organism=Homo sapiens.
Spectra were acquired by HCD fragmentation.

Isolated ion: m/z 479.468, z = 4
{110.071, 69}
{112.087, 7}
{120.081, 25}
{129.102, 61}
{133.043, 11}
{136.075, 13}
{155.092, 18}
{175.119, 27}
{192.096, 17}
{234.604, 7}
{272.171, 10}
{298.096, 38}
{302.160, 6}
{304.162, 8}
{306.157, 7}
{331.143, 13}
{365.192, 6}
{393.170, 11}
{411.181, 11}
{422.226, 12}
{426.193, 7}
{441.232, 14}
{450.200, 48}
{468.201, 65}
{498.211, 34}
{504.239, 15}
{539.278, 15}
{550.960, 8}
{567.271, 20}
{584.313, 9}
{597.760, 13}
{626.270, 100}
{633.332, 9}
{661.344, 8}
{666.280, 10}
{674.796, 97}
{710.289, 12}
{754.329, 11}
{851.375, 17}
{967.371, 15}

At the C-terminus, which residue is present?
Arginine, symbol R.

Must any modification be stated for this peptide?
Yes. Modification entry: carbamidomethylation on C2, carbamidomethylation on C11 and carbamidomethylation on C15.

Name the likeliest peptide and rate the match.
HC[+57.0215]LGVPGARPC[+57.0215]PDYC[+57.0215]R (99%)

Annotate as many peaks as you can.
H immonium 110.071
R-NH3 immonium 112.087
C(cam) immonium 133.043
Y immonium 136.075
y(1) 175.119
b(4)^2 234.604
b(2) 298.096
C[+57.0215]LG internal 331.143
b(3)-H2O 393.170
b(3) 411.181
y(11)^3 450.200
b(4) 468.201
y(3) 498.211
a(5) 539.278
b(5) 567.271
y(9)^2 597.760
y(10)^2 626.270
y(11)-NH3^2 666.280
y(11)^2 674.796
y(5) 710.289
y(7) 967.371

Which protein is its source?
Glypican-1 (GPC1, P35052), residues 258 to 273.

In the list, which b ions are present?
b2, b3, b4 and b5.